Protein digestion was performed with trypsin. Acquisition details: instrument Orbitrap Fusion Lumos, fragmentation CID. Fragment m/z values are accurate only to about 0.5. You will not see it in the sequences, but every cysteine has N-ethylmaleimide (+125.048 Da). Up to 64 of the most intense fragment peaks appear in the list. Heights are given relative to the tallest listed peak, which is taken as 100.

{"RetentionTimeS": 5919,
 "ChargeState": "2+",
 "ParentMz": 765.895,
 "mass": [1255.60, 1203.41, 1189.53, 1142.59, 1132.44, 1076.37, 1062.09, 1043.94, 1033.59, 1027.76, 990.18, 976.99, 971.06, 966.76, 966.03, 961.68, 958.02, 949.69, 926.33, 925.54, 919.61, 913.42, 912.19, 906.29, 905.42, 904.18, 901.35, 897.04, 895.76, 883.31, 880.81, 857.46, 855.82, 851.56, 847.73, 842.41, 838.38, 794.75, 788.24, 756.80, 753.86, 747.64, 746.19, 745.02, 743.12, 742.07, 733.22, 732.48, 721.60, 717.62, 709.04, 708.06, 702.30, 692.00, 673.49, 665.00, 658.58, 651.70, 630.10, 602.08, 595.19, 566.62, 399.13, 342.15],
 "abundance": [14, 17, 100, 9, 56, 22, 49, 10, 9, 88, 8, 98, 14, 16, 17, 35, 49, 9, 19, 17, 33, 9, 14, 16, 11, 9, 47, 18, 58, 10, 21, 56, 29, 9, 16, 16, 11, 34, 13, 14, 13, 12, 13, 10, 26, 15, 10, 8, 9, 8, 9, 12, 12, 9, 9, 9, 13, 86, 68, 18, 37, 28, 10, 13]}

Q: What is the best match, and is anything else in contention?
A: DLIGPEYLPAWEK
Est. probability: 99%

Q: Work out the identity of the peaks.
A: b3 = 342.15, b4 = 399.13, y10++ = 595.19, y5 = 630.10, y11++ = 651.70, parent-H2O++ = 756.80, b7 = 788.24, b8-H2O = 883.31, b8 = 901.35, y7 = 906.29, y9 = 1132.44, y10 = 1189.53, b11 = 1255.60

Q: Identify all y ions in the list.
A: y5, y7, y9, y10 and y11.